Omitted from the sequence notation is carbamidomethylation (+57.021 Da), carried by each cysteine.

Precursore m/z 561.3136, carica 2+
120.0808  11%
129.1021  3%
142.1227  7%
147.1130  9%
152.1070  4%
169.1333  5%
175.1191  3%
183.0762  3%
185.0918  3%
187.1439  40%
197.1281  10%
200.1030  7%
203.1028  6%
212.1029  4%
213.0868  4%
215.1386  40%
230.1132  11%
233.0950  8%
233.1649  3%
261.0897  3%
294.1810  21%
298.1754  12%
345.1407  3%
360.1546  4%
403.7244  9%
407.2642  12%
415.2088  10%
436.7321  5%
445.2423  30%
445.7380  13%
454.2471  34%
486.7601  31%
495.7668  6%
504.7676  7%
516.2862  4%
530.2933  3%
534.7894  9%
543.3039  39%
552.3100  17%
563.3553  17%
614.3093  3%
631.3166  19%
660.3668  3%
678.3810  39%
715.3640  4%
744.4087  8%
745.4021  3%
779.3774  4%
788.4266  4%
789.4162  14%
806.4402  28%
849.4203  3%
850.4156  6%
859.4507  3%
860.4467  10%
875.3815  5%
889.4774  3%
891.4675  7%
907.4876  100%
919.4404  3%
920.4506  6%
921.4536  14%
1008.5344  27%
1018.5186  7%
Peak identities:
147.11  y1
294.18  y2
407.26  y3
563.36  y5
678.38  y6
806.44  y7
403.72  y7 2+
907.49  y8
454.25  y8 2+
1008.53  y9
504.77  y9 2+
215.14  b2
715.36  b7
129.10  y1-H2O
660.37  y6-H2O
788.43  y7-H2O
789.42  y7-NH3
889.48  y8-H2O
445.24  y8-H2O 2+
445.74  y8-NH3 2+
495.77  y9-H2O 2+
197.13  b2-H2O
298.18  b3-H2O
187.14  a2
552.31  parent-H2O 2+
185.09  int TT-H2O
203.10  int TT
212.10  int TQ-H2O
230.11  int TQ
345.14  int TQD
120.08  imm(F)
Peptide call: LTTQDGVIFK (high, 99%)
Modified residues: none
Molecular formula: C51H84N12O16
Theoretical neutral mass: 1120.6128 Da
Error: -0.2 ppm
Order not fixed by the main ion series: G6-V7

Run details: Conditions of this sample: run type: standard. Peptides were fragmented with HCD. Sample: chemically synthesised peptides.